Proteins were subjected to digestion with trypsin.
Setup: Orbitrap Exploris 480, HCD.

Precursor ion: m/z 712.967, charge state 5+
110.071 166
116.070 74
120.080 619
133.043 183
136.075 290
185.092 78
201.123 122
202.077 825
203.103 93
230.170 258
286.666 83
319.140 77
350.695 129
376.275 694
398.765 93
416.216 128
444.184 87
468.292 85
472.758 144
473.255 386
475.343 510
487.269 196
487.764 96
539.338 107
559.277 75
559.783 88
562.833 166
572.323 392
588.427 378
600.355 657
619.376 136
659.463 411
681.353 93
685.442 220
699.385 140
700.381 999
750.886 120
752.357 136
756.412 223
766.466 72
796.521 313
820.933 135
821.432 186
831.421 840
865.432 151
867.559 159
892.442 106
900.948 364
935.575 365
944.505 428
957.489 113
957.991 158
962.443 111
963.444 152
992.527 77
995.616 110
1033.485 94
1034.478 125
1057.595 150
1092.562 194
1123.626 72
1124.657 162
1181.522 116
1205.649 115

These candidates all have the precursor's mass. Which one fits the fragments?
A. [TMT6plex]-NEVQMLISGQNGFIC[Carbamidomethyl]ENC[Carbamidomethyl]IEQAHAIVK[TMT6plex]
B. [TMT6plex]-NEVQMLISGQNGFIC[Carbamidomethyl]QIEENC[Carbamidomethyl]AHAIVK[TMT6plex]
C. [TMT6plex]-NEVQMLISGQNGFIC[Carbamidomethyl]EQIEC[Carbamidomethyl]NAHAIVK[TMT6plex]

The answer is A, [TMT6plex]-NEVQMLISGQNGFIC[Carbamidomethyl]ENC[Carbamidomethyl]IEQAHAIVK[TMT6plex].

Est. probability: 0.99
Fragment assignments: [(110.071, "imm. H"), (120.080, "imm. F"), (133.043, "imm. C(cam)"), (201.123, "int. IS"), (230.170, "intact tag"), (319.140, "int. NGF"), (376.275, "y1"), (398.765, "y5++"), (473.255, "b2"), (475.343, "y2"), (562.833, "y8++"), (572.323, "b3"), (588.427, "y3"), (619.376, "y9++"), (659.463, "y4"), (699.385, "y10++"), (700.381, "b4"), (756.412, "y11++"), (796.521, "y5"), (820.933, "y12++"), (821.432, "y12++ isotope"), (831.421, "b5"), (867.559, "y6"), (892.442, "y13-NH3++"), (900.948, "y13++"), (944.505, "b6"), (957.489, "y14++"), (957.991, "y14++ isotope"), (995.616, "y7"), (1057.595, "b7"), (1124.657, "y8")]